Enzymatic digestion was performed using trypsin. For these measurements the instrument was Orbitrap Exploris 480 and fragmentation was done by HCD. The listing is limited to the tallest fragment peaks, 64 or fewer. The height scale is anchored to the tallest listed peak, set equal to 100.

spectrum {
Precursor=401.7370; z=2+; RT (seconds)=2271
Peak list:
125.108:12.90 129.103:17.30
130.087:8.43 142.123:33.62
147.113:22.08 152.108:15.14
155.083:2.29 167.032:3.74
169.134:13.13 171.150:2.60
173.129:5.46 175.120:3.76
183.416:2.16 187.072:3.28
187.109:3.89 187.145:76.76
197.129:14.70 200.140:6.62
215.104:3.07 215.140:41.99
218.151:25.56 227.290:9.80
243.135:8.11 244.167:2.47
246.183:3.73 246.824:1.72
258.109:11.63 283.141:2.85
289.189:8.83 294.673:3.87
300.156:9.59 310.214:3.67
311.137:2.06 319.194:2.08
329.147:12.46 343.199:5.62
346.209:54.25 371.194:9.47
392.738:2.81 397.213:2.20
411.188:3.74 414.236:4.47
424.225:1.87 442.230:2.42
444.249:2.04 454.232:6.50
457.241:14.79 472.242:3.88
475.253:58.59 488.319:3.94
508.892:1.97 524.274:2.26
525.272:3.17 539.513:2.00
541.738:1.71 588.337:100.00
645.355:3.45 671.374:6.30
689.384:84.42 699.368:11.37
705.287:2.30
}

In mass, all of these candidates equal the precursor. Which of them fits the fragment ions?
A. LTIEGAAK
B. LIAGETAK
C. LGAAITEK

A fits best. For the b and y ions, the match counts are 9 for A, 4 for B and 2 for C.

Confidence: confident, 99%
Fragment ions:
129.10: y(1)-H2O
130.09: y(1)-NH3
147.11: y(1)
187.07: int. EG
187.15: a(2)
197.13: b(2)-H2O
200.14: y(2)-H2O
215.14: b(2)
218.15: y(2)
243.14: int. IE
258.11: int. EGA
289.19: y(3)
294.67: y(6)^2
300.16: int. IEG
310.21: b(3)-H2O
329.15: int. EGAA
346.21: y(4)
371.19: int. IEGA
457.24: y(5)-H2O
475.25: y(5)
588.34: y(6)
671.37: y(7)-H2O
689.38: y(7)